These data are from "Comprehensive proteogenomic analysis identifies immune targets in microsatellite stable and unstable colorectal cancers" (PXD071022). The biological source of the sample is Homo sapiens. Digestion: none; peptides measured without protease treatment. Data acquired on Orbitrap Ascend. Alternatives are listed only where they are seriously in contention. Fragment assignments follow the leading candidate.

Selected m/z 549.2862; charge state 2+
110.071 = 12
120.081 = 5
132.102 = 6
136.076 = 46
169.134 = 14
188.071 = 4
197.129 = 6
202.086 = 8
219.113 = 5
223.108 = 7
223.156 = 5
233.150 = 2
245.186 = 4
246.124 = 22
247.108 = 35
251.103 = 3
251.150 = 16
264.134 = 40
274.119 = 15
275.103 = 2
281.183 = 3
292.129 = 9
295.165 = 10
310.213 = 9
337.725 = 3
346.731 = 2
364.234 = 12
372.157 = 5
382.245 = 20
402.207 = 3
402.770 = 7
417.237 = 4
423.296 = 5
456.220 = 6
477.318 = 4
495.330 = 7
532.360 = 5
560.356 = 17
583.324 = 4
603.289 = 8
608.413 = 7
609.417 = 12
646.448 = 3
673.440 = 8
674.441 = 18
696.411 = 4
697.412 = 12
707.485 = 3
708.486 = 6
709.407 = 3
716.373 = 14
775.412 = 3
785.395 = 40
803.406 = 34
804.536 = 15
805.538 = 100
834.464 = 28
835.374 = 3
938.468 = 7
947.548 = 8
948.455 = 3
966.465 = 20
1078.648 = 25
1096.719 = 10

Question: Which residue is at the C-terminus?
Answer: Leucine or isoleucine, L/I.

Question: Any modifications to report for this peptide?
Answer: No.

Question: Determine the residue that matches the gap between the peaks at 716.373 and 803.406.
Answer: The peaks are 87.033 apart, matching serine (S) with residue mass 87.032.

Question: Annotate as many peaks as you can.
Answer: y1 +L (132.102), y2 +Y (295.165), b4 (456.220), b5 +F (603.289), b6 +L (716.373), b7 +S (803.406), b7 2+ (402.207), b8 +Y (966.465), b7-H2O (785.395), b8-H2O (948.455), a7 (775.412), a8 (938.468), imm F (120.081), imm Y (136.076)

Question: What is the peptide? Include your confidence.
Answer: SRPDFLSYL
ID confidence: near certain, 99%
Not ruled out: none in contention
Likely co-fragmented peptide: QYPVIIHLI (2+, m/z 548.33): y2 (245.186), b2 (292.129), y3 (382.245), y4 (495.330), y5 (608.413), y6 (707.485), y7 (804.536)